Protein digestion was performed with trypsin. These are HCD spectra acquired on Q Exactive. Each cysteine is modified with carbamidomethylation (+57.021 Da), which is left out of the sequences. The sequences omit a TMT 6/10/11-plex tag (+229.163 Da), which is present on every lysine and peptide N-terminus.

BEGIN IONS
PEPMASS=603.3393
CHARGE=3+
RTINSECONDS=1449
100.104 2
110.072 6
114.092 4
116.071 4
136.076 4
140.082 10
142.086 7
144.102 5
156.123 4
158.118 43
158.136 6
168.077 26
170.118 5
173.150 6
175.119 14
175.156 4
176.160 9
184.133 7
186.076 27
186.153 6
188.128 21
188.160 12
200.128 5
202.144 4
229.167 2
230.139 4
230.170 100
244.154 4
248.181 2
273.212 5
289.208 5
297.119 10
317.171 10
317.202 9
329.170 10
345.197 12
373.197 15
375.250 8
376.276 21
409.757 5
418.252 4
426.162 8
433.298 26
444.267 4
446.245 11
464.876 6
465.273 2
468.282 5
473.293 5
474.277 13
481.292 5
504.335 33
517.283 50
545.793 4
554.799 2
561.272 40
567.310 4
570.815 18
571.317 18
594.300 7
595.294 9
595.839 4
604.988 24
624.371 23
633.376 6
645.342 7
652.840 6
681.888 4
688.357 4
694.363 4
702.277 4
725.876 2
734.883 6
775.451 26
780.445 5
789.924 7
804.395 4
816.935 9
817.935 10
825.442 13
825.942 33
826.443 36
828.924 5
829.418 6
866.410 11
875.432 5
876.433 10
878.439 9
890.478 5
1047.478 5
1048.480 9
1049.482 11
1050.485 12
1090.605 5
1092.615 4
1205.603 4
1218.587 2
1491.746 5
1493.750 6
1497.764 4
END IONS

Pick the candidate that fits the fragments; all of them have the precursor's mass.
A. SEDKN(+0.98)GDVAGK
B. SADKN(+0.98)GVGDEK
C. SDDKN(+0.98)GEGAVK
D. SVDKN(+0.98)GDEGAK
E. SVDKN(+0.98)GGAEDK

Choose A, SEDKN(+0.98)GDVAGK. How many b and y ions match? 15 for A, 2 for B, 3 for C, 5 for D and 2 for E.

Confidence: 99%
Fragment annotation:
230.170 cleaved tag
244.154 y(3)-NH3^2
289.208 a(1)
317.202 b(1)
376.276 y(1)
418.252 a(2)
433.298 y(2)
446.245 b(2)
504.335 y(3)
517.283 b(5)^2
545.793 b(6)^2
561.272 b(3)
594.300 b(7)-H2O^2
624.371 y(8)^2
645.342 int(DKN(+0.98)G)
652.840 b(8)^2
681.888 y(9)^2
688.357 b(9)^2
775.451 y(6)
890.478 y(7)
1205.603 b(7)